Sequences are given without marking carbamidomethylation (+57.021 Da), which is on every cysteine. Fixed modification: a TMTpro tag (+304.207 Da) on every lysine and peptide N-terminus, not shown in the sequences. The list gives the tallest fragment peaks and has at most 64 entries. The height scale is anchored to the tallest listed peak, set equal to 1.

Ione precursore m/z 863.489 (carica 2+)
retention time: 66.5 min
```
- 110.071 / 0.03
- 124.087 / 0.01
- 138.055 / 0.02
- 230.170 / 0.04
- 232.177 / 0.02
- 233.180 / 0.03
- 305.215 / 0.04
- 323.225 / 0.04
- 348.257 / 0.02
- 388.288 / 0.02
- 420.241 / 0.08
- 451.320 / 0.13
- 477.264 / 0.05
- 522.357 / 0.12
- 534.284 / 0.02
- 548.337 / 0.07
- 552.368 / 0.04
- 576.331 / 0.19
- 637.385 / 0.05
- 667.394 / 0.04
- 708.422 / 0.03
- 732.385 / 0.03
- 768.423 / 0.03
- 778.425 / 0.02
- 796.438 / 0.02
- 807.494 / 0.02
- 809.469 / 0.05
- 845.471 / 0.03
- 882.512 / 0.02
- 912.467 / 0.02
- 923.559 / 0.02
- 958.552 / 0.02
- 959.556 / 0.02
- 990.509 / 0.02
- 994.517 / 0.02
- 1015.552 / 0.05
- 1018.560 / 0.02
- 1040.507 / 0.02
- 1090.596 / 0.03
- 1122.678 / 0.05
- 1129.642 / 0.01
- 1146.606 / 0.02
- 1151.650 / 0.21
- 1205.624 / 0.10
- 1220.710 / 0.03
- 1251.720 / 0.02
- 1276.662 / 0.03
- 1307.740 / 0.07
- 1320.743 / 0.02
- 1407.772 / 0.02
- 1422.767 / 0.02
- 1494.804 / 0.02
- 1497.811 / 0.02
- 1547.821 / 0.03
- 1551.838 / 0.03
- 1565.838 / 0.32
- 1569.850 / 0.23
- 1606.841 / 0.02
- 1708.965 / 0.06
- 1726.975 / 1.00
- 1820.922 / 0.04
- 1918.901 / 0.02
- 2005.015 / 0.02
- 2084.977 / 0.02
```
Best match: DGVPMLTADAK (almost certain)
Share of listed intensity explained: 21%; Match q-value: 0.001; Observed mass: 1724.963 Da; Order taken from the database: P4-L6
Identified fragments: 451.320 is y1 +K; 522.357 is y2 +A; 637.385 is y3 +D; 708.422 is y4 +A; 809.469 is y5 +T; 420.241 is b1 +D; 477.264 is b2 +G; 576.331 is b3 +V; 1018.560 is b7; 548.337 is a3; 305.215 is tag ion

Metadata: Biological source: Rattus norvegicus. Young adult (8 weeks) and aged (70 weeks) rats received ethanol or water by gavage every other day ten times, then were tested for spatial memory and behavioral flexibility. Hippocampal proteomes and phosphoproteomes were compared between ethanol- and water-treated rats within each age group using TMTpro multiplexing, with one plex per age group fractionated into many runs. Conditions of this sample: material: hippocampus; time: aged (70 weeks old at start); tmt mix: ethanol gavage and water gavage rats; fraction: 2. Digestion enzyme: trypsin. The instrument in this experiment was Q Exactive HF.